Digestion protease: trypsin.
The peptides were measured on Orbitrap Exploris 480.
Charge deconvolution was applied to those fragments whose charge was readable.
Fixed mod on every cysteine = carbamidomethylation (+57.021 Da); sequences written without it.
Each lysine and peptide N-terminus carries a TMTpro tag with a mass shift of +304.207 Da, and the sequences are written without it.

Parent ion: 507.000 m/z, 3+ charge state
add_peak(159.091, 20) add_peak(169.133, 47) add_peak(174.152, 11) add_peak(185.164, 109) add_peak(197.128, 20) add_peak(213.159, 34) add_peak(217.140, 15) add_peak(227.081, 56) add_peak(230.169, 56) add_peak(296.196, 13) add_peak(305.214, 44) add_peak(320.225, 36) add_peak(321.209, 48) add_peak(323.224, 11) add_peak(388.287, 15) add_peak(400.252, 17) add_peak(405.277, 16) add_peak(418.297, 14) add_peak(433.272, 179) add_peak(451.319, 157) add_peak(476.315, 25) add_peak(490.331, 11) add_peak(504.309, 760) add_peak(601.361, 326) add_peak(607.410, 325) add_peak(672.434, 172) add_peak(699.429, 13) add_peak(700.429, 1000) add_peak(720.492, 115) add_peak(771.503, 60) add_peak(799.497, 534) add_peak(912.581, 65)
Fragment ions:
ion	m/z
y1	451.319
y3	607.410
y4	720.492
b1	433.272
b2	504.309
b3	601.361
b4	700.429
b5	799.497
b6	912.581
y2-H2O	490.331
a1	405.277
a2	476.315
a4	672.434
a5	771.503
PV-CO internal	169.133
VL-CO internal	185.164
PV internal	197.128
VL internal	213.159
PVV internal	296.196
whole tag	305.214
Rank 1: QAPVVLVGK (0.99)
Chemical formula: C58[13C]14H125N13[15N]4O17 | Calculated mass: 1517.9790 Da | Matched intensity: 93% | Bonds covered: 7 of 8 | Measured neutral mass: 1517.978 Da | Order not fixed by the main ion series: V7-G8